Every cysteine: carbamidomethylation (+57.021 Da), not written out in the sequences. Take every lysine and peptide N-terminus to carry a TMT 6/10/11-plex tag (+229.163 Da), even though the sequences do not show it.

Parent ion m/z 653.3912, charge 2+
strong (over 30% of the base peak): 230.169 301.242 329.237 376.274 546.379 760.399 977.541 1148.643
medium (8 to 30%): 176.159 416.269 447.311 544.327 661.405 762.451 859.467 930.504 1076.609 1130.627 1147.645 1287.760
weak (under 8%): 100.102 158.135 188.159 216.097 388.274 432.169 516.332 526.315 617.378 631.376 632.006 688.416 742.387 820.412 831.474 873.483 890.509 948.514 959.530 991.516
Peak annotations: 376.274 (y1), 447.311 (y2), 546.379 (y3), 661.405 (y4), 762.451 (y5), 890.509 (y6), 977.541 (y7), 329.237 (b1), 416.269 (b2), 544.327 (b3), 760.399 (b5), 859.467 (b6), 930.504 (b7), 873.483 (y6-NH3), 959.530 (y7-H2O), 526.315 (b3-H2O), 742.387 (b5-H2O), 301.242 (a1), 388.274 (a2), 516.332 (a3), 831.474 (a6), 216.097 (int(SQ)), 432.169 (int(SQTD)), 230.169 (tag ion)
Proposed sequence: VSQTDVAK
How sure: firm
Could also be: none
Modified residues: only the fixed ones
Error: -2.1 ppm
Intensity explained: 71%
From protein: Proteasome subunit beta (NEMVEDRAFT_v1g173323, A7SQV3)
Residues: 261-268
Species: Nematostella vectensis
Measured neutral mass: 1304.768 Da
Stretches of unproven order: none

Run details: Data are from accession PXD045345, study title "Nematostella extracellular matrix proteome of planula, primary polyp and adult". Source species: Nematostella vectensis. Protein cleavage by trypsin. What were the spectra measured on? Q Exactive.